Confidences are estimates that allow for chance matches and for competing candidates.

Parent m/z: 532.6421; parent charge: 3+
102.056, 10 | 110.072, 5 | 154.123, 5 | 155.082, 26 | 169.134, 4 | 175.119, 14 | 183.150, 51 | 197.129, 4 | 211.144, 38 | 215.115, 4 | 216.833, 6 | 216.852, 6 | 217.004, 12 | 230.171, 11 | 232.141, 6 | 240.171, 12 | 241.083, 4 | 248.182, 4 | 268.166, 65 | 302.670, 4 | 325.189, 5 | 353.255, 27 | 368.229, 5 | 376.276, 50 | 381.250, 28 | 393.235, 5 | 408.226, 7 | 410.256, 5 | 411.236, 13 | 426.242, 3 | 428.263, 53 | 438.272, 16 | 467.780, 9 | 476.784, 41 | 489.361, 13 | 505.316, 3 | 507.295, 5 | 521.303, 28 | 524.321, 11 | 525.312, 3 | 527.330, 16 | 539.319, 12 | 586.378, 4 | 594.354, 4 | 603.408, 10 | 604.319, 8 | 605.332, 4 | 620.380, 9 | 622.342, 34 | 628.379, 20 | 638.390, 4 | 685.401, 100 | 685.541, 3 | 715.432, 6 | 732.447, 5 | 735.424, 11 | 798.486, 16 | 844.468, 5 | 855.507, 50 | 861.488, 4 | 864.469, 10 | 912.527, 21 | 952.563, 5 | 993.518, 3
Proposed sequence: (tmt)-YQTIEENIK(tmt), probability 99%
Mods: a TMT 6/10/11-plex tag on the N-terminus and a TMT 6/10/11-plex tag on K9
Theoretical neutral mass: 1594.8972 Da
Share of listed intensity explained: 18%
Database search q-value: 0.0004
Protein: Integral membrane protein 2B (Itm2b, Q5XIE8)
Location: 112-120
Observed mass: 1594.904 Da
Residues whose order the peaks leave open: Q2-T3
Interpreted peaks: imm E 102.056, cleaved tag 230.171, y1 376.276, b1 393.235, y2 489.361, y3-NH3 586.378, y3 603.408, b3 622.342, y4 732.447, b4 735.424, y5-NH3 844.468, y5 861.488, b5 864.469, b6 993.518

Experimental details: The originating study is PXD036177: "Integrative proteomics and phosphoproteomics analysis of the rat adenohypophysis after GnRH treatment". This sample is of Rattus norvegicus origin. Conditions of this sample: material: adenohypophysis; multiplexed conditions: negative control and GnRH (gonadorelin) treated. The protease used was trypsin. Acquired on Q Exactive HF with HCD.